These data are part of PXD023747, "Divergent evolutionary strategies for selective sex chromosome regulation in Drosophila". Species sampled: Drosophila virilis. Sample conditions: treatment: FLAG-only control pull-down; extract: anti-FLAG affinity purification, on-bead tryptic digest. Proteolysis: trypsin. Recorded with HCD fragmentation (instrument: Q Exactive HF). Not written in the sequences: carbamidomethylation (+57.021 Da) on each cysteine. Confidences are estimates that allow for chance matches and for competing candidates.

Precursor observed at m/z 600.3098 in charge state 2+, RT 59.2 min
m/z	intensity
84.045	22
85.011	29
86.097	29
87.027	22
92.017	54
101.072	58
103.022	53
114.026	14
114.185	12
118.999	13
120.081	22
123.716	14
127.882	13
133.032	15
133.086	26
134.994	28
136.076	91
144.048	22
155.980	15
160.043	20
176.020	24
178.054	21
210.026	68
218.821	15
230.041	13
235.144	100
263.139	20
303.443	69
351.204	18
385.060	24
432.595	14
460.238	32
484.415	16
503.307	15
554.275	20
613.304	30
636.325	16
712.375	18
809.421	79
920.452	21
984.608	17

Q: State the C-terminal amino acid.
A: Lysine, symbol K.

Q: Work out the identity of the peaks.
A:
84.045  immonium Q-NH3
101.072  immonium Q
120.081  immonium F
136.076  immonium Y
235.144  a2+
263.139  b2+
351.204  y3+
460.238  y8-H2O++
613.304  y5+
712.375  y6+
809.421  y7+
920.452  y8-NH3+

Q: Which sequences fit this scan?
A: YVQPVFDGFK (near certain)

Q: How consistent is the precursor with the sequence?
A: +2.3 ppm, based on a calculated m/z of 600.3084.

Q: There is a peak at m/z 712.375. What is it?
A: At m/z 712.375: y6+, corresponding to the last 6 residues (VFDGFK), charge 1+.

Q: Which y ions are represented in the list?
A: y3, y5, y6 and y7.

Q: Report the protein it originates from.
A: U5 small nuclear ribonucleoprotein 200 kDa helicase (Dvir\GJ11781, B4LDY9), residues 470 to 479.